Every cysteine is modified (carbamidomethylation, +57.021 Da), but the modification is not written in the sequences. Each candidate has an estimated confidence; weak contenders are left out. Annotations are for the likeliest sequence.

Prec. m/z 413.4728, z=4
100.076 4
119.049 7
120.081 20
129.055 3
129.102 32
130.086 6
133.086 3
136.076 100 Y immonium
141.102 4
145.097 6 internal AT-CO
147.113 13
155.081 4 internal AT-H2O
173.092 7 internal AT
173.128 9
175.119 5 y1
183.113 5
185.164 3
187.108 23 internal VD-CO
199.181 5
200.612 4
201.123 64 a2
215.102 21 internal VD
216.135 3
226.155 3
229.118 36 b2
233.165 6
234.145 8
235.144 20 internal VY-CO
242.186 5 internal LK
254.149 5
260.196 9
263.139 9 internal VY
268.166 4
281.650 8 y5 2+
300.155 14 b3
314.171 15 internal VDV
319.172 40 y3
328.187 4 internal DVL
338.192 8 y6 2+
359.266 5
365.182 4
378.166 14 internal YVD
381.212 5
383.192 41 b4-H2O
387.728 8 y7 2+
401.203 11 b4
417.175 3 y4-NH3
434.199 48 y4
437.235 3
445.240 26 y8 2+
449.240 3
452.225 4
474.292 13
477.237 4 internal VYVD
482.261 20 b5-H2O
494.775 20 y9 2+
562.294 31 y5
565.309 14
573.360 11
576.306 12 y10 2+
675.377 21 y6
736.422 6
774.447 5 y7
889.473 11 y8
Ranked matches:
  DLATVYVDVLKDSGR, 99%
Modified residues: none; Theoretical neutral mass: 1649.8625 Da; Error: -0.2 ppm; Share of listed intensity explained: 75%; Protein match: Apolipoprotein A-I (APOA1, P02647); Protein positions: 37-51; Measured neutral mass: 1649.862 Da

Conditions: Source species: Homo sapiens. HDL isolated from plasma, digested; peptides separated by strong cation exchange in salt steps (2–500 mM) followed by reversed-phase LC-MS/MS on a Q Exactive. Proteins were proteolysed with trypsin. Fragmentation was done with HCD.